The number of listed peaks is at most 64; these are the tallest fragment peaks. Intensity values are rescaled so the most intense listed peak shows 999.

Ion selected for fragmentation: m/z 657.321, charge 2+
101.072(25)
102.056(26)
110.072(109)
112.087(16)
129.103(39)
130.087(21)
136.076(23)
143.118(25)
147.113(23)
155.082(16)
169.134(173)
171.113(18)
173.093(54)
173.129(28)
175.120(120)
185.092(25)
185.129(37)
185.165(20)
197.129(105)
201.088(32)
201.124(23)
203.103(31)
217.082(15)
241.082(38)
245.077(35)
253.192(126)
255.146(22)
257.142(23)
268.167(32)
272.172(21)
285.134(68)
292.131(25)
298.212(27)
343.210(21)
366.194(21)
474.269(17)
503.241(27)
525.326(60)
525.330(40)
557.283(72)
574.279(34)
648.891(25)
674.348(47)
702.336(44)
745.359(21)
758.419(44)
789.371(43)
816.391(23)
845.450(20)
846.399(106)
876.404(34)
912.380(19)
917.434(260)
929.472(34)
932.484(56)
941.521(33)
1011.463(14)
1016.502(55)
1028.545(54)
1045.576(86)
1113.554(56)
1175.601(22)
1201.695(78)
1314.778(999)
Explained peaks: y9 = 917.434; y1 = 175.120; y8 = 846.399; y11²⁺ = 557.283; y11 = 1113.554; y10 = 1016.502; a2 = 173.093; y6 = 674.348; y7 = 789.371; PVA internal = 268.167; b2 = 201.088; immonium E = 102.056; y4 = 474.269; immonium R-NH3 = 112.087
Possible identities:
- AEPVAGDAELGER	0.99
Mods: none
Molecular formula: C54H88N16O22
Monoisotopic mass: 1312.6259 Da
Share of listed intensity explained: 24%
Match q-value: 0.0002
From protein: Bifunctional glutamine synthetase adenylyltransferase/adenylyl-removing enzyme (glnE, A0ABY3Z863)
Location: 828-840
Observed mass: 1312.627 Da
Order taken from the database: A1-E2, A8-E9, L10-E12

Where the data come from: Sample organism: Streptomyces rimosus subsp. rimosus. The sample: material: cells. Protease for the digest: trypsin. Acquisition instrument: Q Exactive HF. Processing: isotope clusters collapsed and converted to charge 1; other peaks left as measured.